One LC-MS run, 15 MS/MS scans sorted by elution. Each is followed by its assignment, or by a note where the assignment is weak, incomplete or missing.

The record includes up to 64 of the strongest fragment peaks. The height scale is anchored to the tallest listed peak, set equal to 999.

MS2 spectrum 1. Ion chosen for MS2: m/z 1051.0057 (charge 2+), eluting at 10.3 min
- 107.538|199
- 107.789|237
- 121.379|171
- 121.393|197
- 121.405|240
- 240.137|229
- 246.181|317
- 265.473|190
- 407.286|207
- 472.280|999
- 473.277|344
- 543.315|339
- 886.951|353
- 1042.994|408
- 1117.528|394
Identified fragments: 246.181 [y2], 472.280 [y4], 543.315 [y5], 1117.528 [y10]
Shortlist:
1. AEEKNNAQVEESTQAPEVK, tentative

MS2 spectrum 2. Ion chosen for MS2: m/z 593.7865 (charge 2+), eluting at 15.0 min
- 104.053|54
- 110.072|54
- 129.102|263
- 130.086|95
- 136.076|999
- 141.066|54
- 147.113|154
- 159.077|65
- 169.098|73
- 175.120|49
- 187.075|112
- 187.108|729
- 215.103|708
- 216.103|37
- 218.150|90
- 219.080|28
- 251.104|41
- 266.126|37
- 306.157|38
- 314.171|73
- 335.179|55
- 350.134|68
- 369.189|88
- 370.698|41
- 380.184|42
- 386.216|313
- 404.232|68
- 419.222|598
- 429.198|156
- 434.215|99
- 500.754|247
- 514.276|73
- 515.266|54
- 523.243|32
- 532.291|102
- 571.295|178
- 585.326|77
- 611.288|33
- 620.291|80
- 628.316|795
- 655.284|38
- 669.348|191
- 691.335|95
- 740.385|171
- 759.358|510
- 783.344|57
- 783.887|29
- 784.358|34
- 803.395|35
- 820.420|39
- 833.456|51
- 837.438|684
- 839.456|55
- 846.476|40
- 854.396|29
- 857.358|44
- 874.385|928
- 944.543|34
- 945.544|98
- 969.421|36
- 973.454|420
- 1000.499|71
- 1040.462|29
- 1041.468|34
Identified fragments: 147.113 [y1], 218.150 [y2], 404.232 [y3], 532.291 [y4], 669.348 [y5], 335.179 [y5++], 740.385 [y6], 370.698 [y6++], 837.438 [y7], 419.222 [y7++], 1000.499 [y8], 500.754 [y8++], 187.075 [b2], 350.134 [b3], 655.284 [b6], 783.344 [b7], 969.421 [b8], 1040.462 [b9], 129.102 [y1-H2O], 130.086 [y1-NH3], 515.266 [y4-NH3], 820.420 [y7-NH3], 159.077 [a2], 306.157 [int(PAH)], 434.215 [int(PAHQ)], 523.243 [int(AHQW)], 620.291 [int(PAHQW)], 691.335 [int(PAHQWA)], 110.072 [Imm-H], 136.076 [Imm-Y], 1041.468 [b9 isotope]
Shortlist:
1. ADYPAHQWAK, confident
Likely also present: DVVDMGGQPNR (2+, m/z 594.28): 175.120 [y1], 215.103 [b2], 314.171 [b3], 386.216 [y3], 429.198 [b4], 514.276 [y4], 571.295 [y5], 628.316 [y6], 759.358 [y7], 874.385 [y8], 973.454 [y9]

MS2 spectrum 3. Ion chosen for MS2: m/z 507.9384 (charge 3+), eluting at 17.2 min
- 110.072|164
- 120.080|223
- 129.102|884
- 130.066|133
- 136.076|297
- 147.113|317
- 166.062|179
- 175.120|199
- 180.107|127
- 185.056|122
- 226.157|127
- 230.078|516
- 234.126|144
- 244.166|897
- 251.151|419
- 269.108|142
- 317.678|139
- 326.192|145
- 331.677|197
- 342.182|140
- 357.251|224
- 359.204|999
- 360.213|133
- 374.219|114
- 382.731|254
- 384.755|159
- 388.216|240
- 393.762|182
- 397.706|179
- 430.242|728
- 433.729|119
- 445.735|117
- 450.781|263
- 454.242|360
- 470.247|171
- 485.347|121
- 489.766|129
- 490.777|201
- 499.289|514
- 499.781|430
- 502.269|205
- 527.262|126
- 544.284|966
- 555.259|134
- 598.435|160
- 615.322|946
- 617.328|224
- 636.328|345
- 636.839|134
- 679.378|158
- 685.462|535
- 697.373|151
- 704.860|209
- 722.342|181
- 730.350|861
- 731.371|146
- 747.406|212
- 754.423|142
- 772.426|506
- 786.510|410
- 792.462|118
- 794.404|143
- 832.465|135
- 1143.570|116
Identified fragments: 175.120 [y1], 359.204 [y3], 180.107 [y3++], 430.242 [y4], 544.284 [y5], 615.322 [y6], 730.350 [y7], 1143.570 [y10], 636.328 [y11++], 704.860 [y12++], 251.151 [b2], 679.378 [b5], 792.462 [b6], 454.242 [b7++], 489.766 [b8++], 342.182 [y3-NH3], 527.262 [y5-NH3], 331.677 [b5-NH3++], 388.216 [b6-NH3++], 445.735 [b7-NH3++], 502.269 [parent-NH3+++], 110.072 [Imm-H]
Shortlist:
1. LHKWNLDANAPSR, confident

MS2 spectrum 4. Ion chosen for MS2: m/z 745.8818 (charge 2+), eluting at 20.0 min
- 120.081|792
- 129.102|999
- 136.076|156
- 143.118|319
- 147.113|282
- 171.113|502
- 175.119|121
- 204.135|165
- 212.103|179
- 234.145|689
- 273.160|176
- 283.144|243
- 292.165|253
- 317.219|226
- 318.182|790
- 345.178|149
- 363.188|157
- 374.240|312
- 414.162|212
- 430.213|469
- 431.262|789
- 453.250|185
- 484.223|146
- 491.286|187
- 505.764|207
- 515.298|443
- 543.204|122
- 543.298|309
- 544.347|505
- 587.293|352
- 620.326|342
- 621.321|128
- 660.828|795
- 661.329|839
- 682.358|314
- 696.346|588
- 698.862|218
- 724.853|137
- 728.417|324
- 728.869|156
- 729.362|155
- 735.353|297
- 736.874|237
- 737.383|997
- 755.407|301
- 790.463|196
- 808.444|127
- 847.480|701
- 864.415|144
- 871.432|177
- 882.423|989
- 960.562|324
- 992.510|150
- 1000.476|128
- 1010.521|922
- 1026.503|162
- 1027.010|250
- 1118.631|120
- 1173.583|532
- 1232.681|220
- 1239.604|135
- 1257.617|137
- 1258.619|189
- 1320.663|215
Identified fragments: 147.113 [y1], 234.145 [y2], 363.188 [y3], 491.286 [y4], 620.326 [y5], 735.353 [y6], 882.423 [y7], 1010.521 [y8], 505.764 [y8++], 1173.583 [y9], 587.293 [y9++], 660.828 [y10++], 696.346 [y11++], 171.113 [b2], 318.182 [b3], 871.432 [b7], 1000.476 [b8], 1257.617 [b10], 129.102 [y1-H2O], 345.178 [y3-H2O], 864.415 [y7-H2O], 992.510 [y8-H2O], 1239.604 [b10-H2O], 143.118 [a2], 736.874 [parent-H2O++], 292.165 [int(YK)], 120.081 [Imm-F], 136.076 [Imm-Y], 661.329 [y10++ isotope], 1258.619 [b10 isotope]
Shortlist:
1. VAFYKFDEKESK, confident

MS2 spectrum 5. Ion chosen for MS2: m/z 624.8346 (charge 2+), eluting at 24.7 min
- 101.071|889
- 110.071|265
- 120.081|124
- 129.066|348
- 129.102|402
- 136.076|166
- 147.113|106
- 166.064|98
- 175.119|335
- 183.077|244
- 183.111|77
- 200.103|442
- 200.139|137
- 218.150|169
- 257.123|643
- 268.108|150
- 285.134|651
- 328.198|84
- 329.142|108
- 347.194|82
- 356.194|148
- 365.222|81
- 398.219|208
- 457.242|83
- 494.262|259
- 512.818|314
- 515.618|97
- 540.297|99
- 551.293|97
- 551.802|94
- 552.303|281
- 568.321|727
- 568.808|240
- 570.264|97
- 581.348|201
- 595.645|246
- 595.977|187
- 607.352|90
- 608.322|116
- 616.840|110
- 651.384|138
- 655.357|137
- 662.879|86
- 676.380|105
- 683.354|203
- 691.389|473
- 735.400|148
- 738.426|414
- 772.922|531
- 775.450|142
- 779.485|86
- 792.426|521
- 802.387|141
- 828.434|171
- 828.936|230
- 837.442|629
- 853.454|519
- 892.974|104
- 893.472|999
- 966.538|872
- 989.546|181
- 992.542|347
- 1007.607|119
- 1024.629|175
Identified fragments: 147.113 [y1], 218.150 [y2], 347.194 [y3], 494.262 [y4], 735.400 [y7], 792.426 [y8], 893.472 [y9], 992.542 [y10], 129.066 [b2], 257.123 [b3], 356.194 [b4], 457.242 [b5], 129.102 [y1-H2O], 200.139 [y2-H2O], 551.802 [y11-H2O++], 101.071 [a2], 328.198 [a4], 120.081 [Imm-F]
Shortlist:
1. GAQVTGGAIFEAK, confident

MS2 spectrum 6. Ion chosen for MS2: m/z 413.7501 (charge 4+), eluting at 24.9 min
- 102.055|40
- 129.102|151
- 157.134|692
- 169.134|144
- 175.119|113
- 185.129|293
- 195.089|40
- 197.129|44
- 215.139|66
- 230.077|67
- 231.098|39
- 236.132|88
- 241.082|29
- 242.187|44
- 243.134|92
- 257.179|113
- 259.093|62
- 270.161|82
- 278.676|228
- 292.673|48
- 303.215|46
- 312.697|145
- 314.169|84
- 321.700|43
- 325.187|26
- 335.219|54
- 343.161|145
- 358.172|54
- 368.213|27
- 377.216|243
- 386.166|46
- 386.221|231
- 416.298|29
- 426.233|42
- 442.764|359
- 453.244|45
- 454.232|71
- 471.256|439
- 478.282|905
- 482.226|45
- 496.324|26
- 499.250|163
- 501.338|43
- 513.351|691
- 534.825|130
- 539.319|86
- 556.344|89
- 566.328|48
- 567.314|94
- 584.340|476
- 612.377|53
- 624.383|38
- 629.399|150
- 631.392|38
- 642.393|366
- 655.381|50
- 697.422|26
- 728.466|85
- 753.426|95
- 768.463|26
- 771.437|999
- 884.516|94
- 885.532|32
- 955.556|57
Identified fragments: 175.119 [y1], 303.215 [y2], 416.298 [y3], 513.351 [y4], 257.179 [y4++], 642.393 [y5], 321.700 [y5++], 771.437 [y6], 386.221 [y6++], 884.516 [y7], 442.764 [y7++], 955.556 [y8], 478.282 [y8++], 534.825 [y9++], 242.187 [b2], 471.256 [b4], 236.132 [b4++], 584.340 [b5], 292.673 [b5++], 697.422 [b6], 768.463 [b7], 496.324 [y4-NH3], 624.383 [y5-H2O], 312.697 [y5-H2O++], 753.426 [y6-H2O], 377.216 [y6-H2O++], 453.244 [b4-H2O], 454.232 [b4-NH3], 566.328 [b5-H2O], 567.314 [b5-NH3], 556.344 [a5], 157.134 [int(IA-CO)], 185.129 [int(IA)], 215.139 [int(IE-CO)], 230.077 [int(ND)], 231.098 [int(EE-CO)], 241.082 [int(EE-H2O)], 243.134 [int(IE)], 259.093 [int(EE)], 314.169 [int(AIE)], 343.161 [int(NDL)], 358.172 [int(KND)], 102.055 [Imm-E]
Shortlist:
1. IKNDLIAIEEPIKR, confident

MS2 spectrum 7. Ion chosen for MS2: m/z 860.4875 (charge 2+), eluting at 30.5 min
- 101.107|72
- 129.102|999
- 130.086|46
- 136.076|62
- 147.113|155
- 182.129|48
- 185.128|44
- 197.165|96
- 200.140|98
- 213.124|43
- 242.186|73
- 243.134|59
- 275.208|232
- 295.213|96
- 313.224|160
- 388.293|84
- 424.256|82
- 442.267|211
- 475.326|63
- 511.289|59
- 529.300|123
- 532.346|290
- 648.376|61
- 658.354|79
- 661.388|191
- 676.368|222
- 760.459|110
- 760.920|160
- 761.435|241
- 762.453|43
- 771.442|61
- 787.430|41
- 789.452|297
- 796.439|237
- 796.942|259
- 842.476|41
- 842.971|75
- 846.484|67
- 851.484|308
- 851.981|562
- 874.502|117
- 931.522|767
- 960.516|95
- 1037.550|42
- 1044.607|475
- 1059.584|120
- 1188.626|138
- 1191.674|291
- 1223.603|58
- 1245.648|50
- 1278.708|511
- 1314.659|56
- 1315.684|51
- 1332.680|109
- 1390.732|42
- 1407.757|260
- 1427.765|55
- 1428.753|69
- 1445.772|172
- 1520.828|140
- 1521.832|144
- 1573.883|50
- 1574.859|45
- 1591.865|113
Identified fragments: 147.113 [y1], 275.208 [y2], 388.293 [y3], 475.326 [y4], 532.346 [y5], 661.388 [y6], 760.459 [y7], 874.502 [y8], 931.522 [y9], 1044.607 [y10], 1191.674 [y11], 1278.708 [y12], 1407.757 [y13], 1520.828 [y14], 760.920 [y14++], 1591.865 [y15], 796.439 [y15++], 200.140 [b2], 313.224 [b3], 442.267 [b4], 529.300 [b5], 676.368 [b6], 789.452 [b7], 960.516 [b9], 1059.584 [b10], 1188.626 [b11], 1245.648 [b12], 1332.680 [b13], 1445.772 [b14], 787.430 [b15++], 129.102 [y1-H2O], 130.086 [y1-NH3], 1390.732 [y13-NH3], 1574.859 [y15-NH3], 182.129 [b2-H2O], 295.213 [b3-H2O], 424.256 [b4-H2O], 511.289 [b5-H2O], 658.354 [b6-H2O], 771.442 [b7-H2O], 1314.659 [b13-H2O], 1427.765 [b14-H2O], 101.107 [a1], 648.376 [a6], 851.484 [parent-H2O++], 851.981 [parent-NH3++], 185.128 [int(AL)], 242.186 [int(LK)], 243.134 [int(LE)], 796.942 [y15++ isotope], 1521.832 [y14 isotope]
Shortlist:
1. KALESFLGNVEGSLKK, confident

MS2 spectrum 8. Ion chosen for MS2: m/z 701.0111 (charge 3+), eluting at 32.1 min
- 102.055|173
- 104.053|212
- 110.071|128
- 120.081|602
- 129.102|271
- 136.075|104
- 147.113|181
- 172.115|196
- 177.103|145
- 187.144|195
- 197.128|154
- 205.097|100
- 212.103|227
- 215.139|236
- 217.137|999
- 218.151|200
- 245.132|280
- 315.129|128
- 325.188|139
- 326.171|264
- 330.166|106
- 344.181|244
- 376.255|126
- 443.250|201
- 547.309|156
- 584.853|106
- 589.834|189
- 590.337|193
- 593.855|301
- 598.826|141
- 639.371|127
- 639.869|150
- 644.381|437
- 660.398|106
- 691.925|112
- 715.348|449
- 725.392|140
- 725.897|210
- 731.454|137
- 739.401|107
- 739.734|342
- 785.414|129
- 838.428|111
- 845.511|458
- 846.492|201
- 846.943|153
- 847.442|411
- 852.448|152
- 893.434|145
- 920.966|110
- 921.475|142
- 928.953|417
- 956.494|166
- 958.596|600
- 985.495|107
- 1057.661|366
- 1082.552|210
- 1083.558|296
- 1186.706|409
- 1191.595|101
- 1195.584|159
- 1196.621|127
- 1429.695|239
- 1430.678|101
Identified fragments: 147.113 [y1], 218.151 [y2], 1195.584 [y11], 1429.695 [y13], 715.348 [y13++], 893.434 [y16++], 928.953 [y17++], 985.495 [y18++], 245.132 [b2], 129.102 [y1-H2O], 217.137 [a2], 315.129 [int(ANE)], 102.055 [Imm-E], 104.053 [Imm-M], 110.071 [Imm-H], 120.081 [Imm-F]
Shortlist:
1. MLANELPHATNANMLFDAK, fairly confident
Likely also present: LTEVINELLTKK (2+, m/z 700.92): 215.139 [b2], 344.181 [b3], 376.255 [y3], 443.250 [b4], 845.511 [y7], 958.596 [y8], 1057.661 [y9], 1186.706 [y10]

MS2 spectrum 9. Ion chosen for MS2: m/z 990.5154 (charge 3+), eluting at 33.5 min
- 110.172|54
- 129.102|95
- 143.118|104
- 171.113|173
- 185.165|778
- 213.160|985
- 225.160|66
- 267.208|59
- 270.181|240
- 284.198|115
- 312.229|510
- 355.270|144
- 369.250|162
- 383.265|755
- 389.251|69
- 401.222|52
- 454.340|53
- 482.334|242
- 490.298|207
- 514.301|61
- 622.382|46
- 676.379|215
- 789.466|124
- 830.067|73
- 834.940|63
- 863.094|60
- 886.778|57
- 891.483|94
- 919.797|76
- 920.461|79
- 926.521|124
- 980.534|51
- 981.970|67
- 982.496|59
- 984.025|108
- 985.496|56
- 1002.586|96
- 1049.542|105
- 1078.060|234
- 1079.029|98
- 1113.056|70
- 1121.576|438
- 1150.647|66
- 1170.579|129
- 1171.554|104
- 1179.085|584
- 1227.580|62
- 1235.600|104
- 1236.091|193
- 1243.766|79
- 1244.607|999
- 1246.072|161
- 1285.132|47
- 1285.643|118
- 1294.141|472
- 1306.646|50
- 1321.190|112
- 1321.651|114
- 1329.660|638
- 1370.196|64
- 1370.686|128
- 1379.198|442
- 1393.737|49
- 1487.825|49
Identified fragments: 389.251 [y3], 490.298 [y4], 676.379 [y5], 789.466 [y6], 1002.586 [y8], 1243.766 [y10], 622.382 [y10++], 1487.825 [y12], 926.521 [y15++], 984.025 [y16++], 1049.542 [y17++], 1078.060 [y18++], 1121.576 [y19++], 1179.085 [y20++], 1244.607 [y21++], 1294.141 [y22++], 1329.660 [y23++], 886.778 [y23+++], 1379.198 [y24++], 919.797 [y24+++], 213.160 [b2], 312.229 [b3], 383.265 [b4], 482.334 [b5], 129.102 [y1-H2O], 1113.056 [y19-NH3++], 1170.579 [y20-NH3++], 1235.600 [y21-H2O++], 1236.091 [y21-NH3++], 1285.132 [y22-H2O++], 1285.643 [y22-NH3++], 1370.196 [y24-H2O++], 1370.686 [y24-NH3++], 985.496 [b10-H2O], 185.165 [a2], 355.270 [a4], 454.340 [a5], 143.118 [int(VA-CO)], 171.113 [int(VA)], 270.181 [int(VAV)], 284.198 [int(IVA)], 401.222 [int(LWT)]
Shortlist:
1. VIVAVMDSGMDLNHEDLKNVLWTNKK, confident

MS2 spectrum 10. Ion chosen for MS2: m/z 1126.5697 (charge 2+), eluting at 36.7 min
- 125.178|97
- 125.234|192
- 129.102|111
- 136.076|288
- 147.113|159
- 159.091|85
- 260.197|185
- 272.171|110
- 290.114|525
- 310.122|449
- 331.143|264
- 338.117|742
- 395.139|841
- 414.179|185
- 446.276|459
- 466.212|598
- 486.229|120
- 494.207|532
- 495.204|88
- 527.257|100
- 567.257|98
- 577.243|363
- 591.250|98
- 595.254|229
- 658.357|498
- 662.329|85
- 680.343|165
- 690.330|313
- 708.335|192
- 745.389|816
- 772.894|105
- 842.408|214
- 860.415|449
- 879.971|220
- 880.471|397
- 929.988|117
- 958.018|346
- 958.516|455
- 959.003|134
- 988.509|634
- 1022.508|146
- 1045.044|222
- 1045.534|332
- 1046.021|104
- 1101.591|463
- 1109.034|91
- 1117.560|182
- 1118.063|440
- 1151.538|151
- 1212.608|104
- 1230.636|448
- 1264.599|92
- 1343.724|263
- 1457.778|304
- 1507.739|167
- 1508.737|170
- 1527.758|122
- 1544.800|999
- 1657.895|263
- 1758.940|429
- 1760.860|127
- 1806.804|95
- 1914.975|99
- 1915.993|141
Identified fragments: 147.113 [y1], 260.197 [y2], 446.276 [y3], 658.357 [y5], 745.389 [y6], 860.415 [y7], 988.509 [y8], 1101.591 [y9], 1230.636 [y10], 1343.724 [y11], 1457.778 [y12], 1544.800 [y13], 772.894 [y13++], 1657.895 [y14], 1758.940 [y15], 879.971 [y15++], 958.018 [y17++], 1045.044 [y18++], 338.117 [b2], 395.139 [b3], 494.207 [b4], 595.254 [b5], 708.335 [b6], 1022.508 [b9], 1151.538 [b10], 1507.739 [b13], 129.102 [y1-H2O], 842.408 [y7-H2O], 1527.758 [y13-NH3], 577.243 [b5-H2O], 690.330 [b6-H2O], 310.122 [a2], 466.212 [a4], 567.257 [a5], 680.343 [a6], 1117.560 [parent-H2O++], 1118.063 [parent-NH3++], 331.143 [int(C[+71.0371]GV)], 136.076 [Imm-Y], 159.091 [Imm-W], 880.471 [y15++ isotope], 958.516 [y17++ isotope], 1508.737 [b13 isotope]
Shortlist:
1. YC[+71.0371]GVTISNLEIKDSPDWLK, fairly confident

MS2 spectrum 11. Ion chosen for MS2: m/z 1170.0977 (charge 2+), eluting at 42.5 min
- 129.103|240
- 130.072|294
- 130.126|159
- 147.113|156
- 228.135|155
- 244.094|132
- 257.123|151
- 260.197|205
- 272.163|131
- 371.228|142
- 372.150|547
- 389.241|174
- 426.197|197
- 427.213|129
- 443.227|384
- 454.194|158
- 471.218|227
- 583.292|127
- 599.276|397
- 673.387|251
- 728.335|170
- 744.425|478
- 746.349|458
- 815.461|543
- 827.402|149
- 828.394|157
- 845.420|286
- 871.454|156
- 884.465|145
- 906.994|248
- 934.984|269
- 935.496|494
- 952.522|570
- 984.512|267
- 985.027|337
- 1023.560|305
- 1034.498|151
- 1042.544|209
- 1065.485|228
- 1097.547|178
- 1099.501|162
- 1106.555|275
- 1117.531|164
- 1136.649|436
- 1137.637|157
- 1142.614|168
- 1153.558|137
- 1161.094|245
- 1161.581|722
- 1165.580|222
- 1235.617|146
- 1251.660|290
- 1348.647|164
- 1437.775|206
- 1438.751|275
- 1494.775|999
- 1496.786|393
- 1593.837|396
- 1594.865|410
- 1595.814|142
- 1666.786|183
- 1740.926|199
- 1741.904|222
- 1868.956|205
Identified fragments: 147.113 [y1], 260.197 [y2], 389.241 [y3], 673.387 [y6], 744.425 [y7], 815.461 [y8], 952.522 [y9], 1023.560 [y10], 1136.649 [y11], 1251.660 [y12], 1437.775 [y13], 1494.775 [y14], 1593.837 [y15], 1740.926 [y16], 1868.956 [y18], 934.984 [y18++], 984.512 [y19++], 257.123 [b3], 372.150 [b4], 471.218 [b5], 599.276 [b7], 746.349 [b8], 845.420 [b9], 1666.786 [b17], 129.103 [y1-H2O], 371.228 [y3-H2O], 935.496 [y9-NH3], 1097.547 [y21-NH3++], 454.194 [b5-NH3], 728.335 [b8-H2O], 827.402 [b9-H2O], 828.394 [b9-NH3], 443.227 [a5], 1161.094 [parent-H2O++], 1161.581 [parent-NH3++], 228.135 [int(NI)], 244.094 [int(QD)]
Shortlist:
1. AGQDVGAFVGWDLAHAAGNIELK, confident

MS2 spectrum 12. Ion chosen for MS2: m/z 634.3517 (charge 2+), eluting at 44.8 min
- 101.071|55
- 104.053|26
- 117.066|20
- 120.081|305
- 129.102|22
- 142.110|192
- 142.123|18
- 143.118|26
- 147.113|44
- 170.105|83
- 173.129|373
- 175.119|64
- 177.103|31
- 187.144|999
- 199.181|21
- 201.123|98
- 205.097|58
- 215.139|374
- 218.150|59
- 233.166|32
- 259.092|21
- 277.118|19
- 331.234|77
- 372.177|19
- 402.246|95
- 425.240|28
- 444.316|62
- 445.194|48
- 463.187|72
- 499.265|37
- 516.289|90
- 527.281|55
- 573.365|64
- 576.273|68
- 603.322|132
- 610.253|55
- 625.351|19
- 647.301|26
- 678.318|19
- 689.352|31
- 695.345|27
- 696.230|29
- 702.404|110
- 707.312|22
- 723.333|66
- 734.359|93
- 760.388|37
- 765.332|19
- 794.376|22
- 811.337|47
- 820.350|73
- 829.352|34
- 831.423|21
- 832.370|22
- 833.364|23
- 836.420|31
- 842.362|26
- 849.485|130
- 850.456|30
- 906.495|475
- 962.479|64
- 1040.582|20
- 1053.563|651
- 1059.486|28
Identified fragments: 147.113 [y1], 218.150 [y2], 331.234 [y3], 444.316 [y4], 573.365 [y5], 702.404 [y6], 425.240 [y7++], 906.495 [y8], 1053.563 [y9], 527.281 [y9++], 215.139 [b2], 695.345 [b6], 129.102 [y1-H2O], 201.123 [y2-NH3], 187.144 [a2], 625.351 [parent-H2O++], 177.103 [int(FG-CO)], 205.097 [int(FG)], 259.092 [int(EE)], 277.118 [int(FE)], 372.177 [int(EEI)], 463.187 [int(GFEE)], 120.081 [Imm-F]
Shortlist:
1. TLFGFEEILAK, confident

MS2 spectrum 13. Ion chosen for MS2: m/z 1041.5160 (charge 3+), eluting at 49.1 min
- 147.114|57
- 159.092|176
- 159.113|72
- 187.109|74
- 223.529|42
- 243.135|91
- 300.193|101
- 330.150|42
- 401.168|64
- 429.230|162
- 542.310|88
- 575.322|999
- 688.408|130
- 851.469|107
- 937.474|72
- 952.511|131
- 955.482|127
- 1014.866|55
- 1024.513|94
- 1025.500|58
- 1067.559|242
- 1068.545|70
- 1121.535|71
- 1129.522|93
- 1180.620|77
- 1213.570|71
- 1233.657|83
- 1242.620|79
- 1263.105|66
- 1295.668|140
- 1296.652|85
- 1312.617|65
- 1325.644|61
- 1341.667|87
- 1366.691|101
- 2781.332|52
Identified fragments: 147.114 [y1], 575.322 [y5], 688.408 [y6], 851.469 [y7], 952.511 [y8], 1067.559 [y9], 1180.620 [y10], 1295.668 [y11], 1366.691 [y12], 187.109 [b2], 300.193 [b3], 429.230 [b4], 542.310 [b5], 955.482 [b10], 1129.522 [b11], 1242.620 [b12], 1341.667 [b13], 937.474 [b10-H2O], 159.113 [a2], 243.135 [int(LE)], 330.150 [int(PTM)], 159.092 [Imm-W]
Shortlist:
1. SVLELGGNNAC[+71.0371]IVWDNADLDTYIPTMVK, fairly confident

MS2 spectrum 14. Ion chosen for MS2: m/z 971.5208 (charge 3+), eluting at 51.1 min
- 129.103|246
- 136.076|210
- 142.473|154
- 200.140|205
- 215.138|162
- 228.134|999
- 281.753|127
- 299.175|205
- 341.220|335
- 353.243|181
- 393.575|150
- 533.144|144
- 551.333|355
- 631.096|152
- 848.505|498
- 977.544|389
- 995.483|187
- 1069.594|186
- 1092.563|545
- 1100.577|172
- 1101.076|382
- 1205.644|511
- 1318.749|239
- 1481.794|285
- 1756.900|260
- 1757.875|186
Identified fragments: 551.333 [y5], 848.505 [y8], 977.544 [y9], 1092.563 [y10], 1205.644 [y11], 1318.749 [y12], 1481.794 [y13], 1756.900 [y16], 1100.577 [y21++], 228.134 [b2], 341.220 [b3], 129.103 [y1-H2O], 200.140 [a2], 299.175 [int(NLA)], 136.076 [Imm-Y], 1101.076 [y21++ isotope]
Shortlist:
1. INLATSLGSSLVGSMYILDEPSIGLHPK, fairly confident

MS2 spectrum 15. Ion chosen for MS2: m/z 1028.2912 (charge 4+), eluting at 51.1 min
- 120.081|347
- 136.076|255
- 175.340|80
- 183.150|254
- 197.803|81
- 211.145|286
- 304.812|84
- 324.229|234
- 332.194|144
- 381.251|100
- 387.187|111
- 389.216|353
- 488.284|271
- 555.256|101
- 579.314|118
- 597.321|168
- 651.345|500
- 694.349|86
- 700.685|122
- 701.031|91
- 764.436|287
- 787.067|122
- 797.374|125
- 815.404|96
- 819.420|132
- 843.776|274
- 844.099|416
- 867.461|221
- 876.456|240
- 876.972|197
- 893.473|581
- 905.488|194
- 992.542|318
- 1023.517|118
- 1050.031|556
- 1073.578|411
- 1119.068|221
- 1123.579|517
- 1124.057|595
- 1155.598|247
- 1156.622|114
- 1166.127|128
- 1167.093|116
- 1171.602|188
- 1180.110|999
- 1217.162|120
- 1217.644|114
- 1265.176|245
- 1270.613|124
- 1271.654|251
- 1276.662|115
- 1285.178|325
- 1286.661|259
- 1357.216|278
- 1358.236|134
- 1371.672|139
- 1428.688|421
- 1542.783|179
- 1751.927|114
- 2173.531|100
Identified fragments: 332.194 [y3], 389.216 [y4], 488.284 [y5], 651.345 [y6], 764.436 [y7], 893.473 [y8], 992.542 [y9], 1155.598 [y10], 1270.613 [y11], 1371.672 [y12], 1428.688 [y13], 1751.927 [y16], 876.456 [y16++], 1073.578 [b10], 1050.031 [b19++], 1123.579 [b20++], 1180.110 [b21++], 787.067 [b21+++], 819.420 [b22+++], 1285.178 [b23++], 867.461 [y16-H2O++], 1171.602 [b21-NH3++], 1276.662 [b23-NH3++], 183.150 [int(LP-CO)], 211.145 [int(LP)], 324.229 [int(LPL)], 381.251 [int(PLLG)], 387.187 [int(LGTD)], 597.321 [int(PLLGTD)], 120.081 [Imm-F], 136.076 [Imm-Y]
Shortlist:
1. STLDNTSLKLPKENLEAEDFLPLLGTDYVELYVGNAK, fairly confident

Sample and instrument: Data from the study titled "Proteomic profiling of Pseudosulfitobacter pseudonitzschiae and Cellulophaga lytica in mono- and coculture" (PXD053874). Organisms in this study: Cellulophaga lytica and Pseudosulfitobacter pseudonitzschiae. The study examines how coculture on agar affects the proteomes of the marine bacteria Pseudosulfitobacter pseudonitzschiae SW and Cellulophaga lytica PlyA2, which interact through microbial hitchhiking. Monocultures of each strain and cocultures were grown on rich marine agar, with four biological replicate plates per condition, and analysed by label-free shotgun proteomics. Conditions of this sample: material: cells from agar colonies; medium: RMAR agar (1.2% agar). Cleaved with trypsin. Instrument and fragmentation method: Orbitrap Exploris 480, HCD.